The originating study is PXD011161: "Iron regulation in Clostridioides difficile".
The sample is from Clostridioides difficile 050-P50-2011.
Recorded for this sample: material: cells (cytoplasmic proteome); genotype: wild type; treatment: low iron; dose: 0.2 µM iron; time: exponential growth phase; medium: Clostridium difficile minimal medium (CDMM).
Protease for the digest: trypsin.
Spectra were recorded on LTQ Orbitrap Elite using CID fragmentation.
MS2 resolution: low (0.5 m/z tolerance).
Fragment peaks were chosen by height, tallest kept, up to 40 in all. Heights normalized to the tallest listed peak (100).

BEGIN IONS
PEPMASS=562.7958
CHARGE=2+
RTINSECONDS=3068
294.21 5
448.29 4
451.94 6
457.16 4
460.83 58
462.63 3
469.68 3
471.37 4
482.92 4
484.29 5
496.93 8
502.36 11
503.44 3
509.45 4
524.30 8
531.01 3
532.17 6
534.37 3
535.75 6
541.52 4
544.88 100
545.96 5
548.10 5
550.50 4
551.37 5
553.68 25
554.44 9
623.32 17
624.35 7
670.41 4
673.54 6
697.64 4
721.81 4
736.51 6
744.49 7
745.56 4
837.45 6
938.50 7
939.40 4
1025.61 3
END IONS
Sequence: VSTTLVDDFK (very strong)
PTMs: none | Formula: C50H81N11O18 | Bond coverage: 7 of 9 | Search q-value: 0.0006 | Precursor neutral mass: 1123.577 Da | Stretches of unproven order: F9-K10
Peak identities: y2 294.21; y4 524.30; y5 623.32; y6 736.51; y7 837.45; y8 938.50; y9 1025.61; b5 502.36; y8-H2O(2+) 460.83; b5-H2O 484.29; precursor-H2O(2+) 553.68; b5 M+1 503.44; y5 M+1 624.35; y8 M+1 939.40